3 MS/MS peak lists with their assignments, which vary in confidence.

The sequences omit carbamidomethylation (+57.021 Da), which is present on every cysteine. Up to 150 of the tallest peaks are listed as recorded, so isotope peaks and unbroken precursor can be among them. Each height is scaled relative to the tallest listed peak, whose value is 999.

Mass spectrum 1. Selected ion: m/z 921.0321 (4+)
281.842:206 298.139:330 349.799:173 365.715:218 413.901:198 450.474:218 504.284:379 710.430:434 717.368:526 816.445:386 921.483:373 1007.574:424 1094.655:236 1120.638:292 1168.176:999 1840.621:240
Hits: {"VRINNIPAELVQPEVAKELLLTPLTLVGDQRNK": "low"}
Measured neutral mass: 3680.099 Da
What each peak is: 717.368 = y6, 816.445 = y7, 710.430 = b6, 1007.574 = b9, 504.284 = b9^2, 1120.638 = b10, 298.139 = int PAE

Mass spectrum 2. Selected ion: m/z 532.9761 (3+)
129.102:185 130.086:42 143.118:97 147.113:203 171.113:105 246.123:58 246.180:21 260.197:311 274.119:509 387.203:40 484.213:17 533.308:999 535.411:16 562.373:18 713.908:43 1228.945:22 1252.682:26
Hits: {"VADALSSMRPLPIVK": "low"}
Measured neutral mass: 1595.906 Da
What each peak is: 147.113 = y1, 246.180 = y2, 713.908 = y13^2, 171.113 = b2, 129.102 = y1-18, 130.086 = y1-17, 143.118 = a2

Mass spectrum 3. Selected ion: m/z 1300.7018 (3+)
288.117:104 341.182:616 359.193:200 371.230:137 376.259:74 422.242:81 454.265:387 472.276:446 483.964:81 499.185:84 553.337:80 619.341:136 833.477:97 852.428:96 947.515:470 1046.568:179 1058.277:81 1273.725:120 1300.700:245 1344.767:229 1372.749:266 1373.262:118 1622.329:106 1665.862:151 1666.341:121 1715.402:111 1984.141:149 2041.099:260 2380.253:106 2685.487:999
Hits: {"SISALVSGGEANAGPPLGPALGPMGVNVLQVVNTINEKTK": "low"}
Measured neutral mass: 3899.084 Da
What each peak is: 376.259 = y3, 619.341 = y5, 833.477 = y7, 947.515 = y8, 1046.568 = y9, 1273.725 = y11, 2041.099 = y19, 359.193 = b4, 472.276 = b5, 341.182 = b4-18, 454.265 = b5-18, 553.337 = b6-18, 1300.700 = p^3, 371.230 = int SALV

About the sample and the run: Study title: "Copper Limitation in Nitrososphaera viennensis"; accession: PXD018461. Sample: Nitrososphaera viennensis EN76. Protease used: trypsin. Data were collected on Q Exactive Plus. The peak lists were processed by MaxQuant, which moves fragments of known charge to their 1+ m/z.